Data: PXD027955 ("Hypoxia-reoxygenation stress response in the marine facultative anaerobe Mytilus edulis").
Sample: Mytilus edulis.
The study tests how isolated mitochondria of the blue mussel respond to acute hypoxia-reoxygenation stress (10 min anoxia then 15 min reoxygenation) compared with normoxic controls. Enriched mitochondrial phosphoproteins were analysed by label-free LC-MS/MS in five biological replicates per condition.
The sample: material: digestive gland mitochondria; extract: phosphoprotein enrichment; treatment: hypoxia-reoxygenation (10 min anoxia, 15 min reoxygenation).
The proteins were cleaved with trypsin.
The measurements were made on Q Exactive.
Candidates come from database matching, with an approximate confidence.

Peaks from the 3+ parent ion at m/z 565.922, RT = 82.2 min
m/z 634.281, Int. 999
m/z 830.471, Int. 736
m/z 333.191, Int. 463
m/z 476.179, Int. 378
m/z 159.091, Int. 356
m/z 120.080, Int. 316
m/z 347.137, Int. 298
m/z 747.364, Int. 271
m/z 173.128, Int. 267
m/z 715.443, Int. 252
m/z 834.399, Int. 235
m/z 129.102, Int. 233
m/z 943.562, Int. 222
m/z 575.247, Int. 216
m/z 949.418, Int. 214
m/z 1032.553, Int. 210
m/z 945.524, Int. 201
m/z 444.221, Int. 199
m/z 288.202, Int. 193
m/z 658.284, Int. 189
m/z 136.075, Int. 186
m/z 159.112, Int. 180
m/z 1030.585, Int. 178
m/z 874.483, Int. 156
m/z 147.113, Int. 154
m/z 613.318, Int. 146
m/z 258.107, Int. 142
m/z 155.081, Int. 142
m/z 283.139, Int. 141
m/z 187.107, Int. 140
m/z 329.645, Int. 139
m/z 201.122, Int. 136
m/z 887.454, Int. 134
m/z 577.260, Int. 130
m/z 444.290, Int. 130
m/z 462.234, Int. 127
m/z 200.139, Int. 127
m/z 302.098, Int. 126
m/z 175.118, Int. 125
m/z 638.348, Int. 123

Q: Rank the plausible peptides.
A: M(ox)AQEVTADSLGDEWK
How sure: 0.99
Lower-ranked matches: none close

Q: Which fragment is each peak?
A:
ion	m/z
y1	147.113
y2	333.191
y3	462.234
y4	577.260
y5	634.281
y6	747.364
y7	834.399
y8	949.418
b3	347.137
b4	476.179
b5	575.247
y1-H2O	129.102
y3-H2O	444.221
b2-CH4SO	155.081
b3-CH4SO	283.139
b6-H2O	658.284
int(VT-CO)	173.128
int(VT)	201.122
int(QE)	258.107
int(GDE)	302.098
Imm-W	159.091